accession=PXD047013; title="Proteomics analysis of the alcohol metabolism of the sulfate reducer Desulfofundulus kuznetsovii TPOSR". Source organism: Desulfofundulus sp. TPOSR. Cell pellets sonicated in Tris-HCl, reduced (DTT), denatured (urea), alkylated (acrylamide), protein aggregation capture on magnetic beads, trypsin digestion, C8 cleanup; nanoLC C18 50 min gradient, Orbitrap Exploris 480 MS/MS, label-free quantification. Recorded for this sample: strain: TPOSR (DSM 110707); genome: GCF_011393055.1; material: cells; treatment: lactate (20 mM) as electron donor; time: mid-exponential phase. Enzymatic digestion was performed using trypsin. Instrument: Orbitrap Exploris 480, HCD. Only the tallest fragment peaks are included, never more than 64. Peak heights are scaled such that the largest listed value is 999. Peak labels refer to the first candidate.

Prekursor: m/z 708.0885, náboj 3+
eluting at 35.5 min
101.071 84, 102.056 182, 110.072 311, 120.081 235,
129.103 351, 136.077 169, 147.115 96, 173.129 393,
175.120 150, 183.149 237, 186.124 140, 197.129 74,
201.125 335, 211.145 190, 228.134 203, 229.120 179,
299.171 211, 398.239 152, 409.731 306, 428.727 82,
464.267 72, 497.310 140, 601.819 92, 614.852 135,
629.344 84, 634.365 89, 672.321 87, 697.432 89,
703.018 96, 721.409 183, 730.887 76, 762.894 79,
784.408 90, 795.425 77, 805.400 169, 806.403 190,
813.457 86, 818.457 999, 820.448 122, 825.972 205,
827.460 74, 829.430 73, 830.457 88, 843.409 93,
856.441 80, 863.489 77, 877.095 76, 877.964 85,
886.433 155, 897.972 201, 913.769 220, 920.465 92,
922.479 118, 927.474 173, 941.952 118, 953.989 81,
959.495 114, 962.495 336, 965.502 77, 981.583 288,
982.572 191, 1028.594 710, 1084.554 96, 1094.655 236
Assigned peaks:
818.457,y8
1028.594,y10
409.731,y8 2+
981.583,b10
1094.655,b11
120.081,imm. F
299.171,b4
228.134,b3
721.409,y7
102.056,imm. E
398.239,b5
175.120,y1
497.310,b6
634.365,y6
813.457,y15 2+
101.071,a2
464.267,y4
Proposed sequence: GAVAVVVQKEIPLPSGIAFAR, almost certain
Molecular formula: C98H164N26O26 | Monoisotopic mass: 2121.2310 Da | Precursor error: +6.0 ppm | Explained intensity: 39% | Cleavages seen: 11 of 20 | Precursor neutral mass: 2121.244 Da